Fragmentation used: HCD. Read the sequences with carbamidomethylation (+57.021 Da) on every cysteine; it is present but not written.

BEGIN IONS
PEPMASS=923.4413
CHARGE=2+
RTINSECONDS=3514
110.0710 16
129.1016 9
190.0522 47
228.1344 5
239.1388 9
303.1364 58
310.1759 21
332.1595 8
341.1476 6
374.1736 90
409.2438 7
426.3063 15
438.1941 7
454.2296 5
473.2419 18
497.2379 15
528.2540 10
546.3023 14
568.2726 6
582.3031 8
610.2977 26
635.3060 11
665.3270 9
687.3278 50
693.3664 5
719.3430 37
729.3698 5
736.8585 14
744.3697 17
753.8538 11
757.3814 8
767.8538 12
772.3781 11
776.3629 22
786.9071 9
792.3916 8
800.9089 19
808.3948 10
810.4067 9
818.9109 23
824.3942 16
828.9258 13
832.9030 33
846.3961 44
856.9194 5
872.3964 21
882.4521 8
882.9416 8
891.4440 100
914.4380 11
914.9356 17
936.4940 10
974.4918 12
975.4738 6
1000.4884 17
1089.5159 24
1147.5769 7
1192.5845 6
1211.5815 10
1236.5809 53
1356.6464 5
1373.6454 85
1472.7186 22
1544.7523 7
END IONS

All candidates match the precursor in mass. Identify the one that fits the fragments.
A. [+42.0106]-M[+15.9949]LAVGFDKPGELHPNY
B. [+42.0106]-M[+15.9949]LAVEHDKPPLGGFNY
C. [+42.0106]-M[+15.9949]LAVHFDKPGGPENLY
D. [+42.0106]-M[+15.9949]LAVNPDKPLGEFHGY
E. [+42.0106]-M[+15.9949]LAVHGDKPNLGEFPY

[+42.0106]-M[+15.9949]LAVHFDKPGGPENLY, option C.

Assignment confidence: 99%
Peak annotations: 891.4440 -> p-64^2+ | 374.1736 -> b3 | 1373.6454 -> y12 | 303.1364 -> b2 | 1236.5809 -> y11 | 687.3278 -> y12^2+ | 190.0522 -> b1 | 846.3961 -> y8 | 719.3430 -> b13^2+ | 832.9030 -> b15^2+ | 610.2977 -> b5 | 1089.5159 -> y10 | 1472.7186 -> y13 | 776.3629 -> b14^2+ | 872.3964 -> b7 | 310.1759 -> b3-64 | 473.2419 -> b4 | 914.9356 -> p-17^2+ | 1000.4884 -> b8 | 110.0710 -> H immonium | 824.3942 -> b15-17^2+ | 736.8585 -> y13^2+ | 546.3023 -> b5-64 | 828.9258 -> y15^2+ | 974.4918 -> y9 | 767.8538 -> b14-17^2+ | 772.3781 -> y14^2+ | 914.4380 -> p-18^2+ | 635.3060 -> y5 | 1211.5815 -> b11 | 936.4940 -> b8-64 | 808.3948 -> b7-64 | 528.2540 -> internal-HFDK | 239.1388 -> b2-64 | 582.3031 -> a5 | 409.2438 -> b4-64 | 438.1941 -> internal-PGGPE | 454.2296 -> internal-PENL | 693.3664 -> b6-64 | 228.1344 -> internal-NL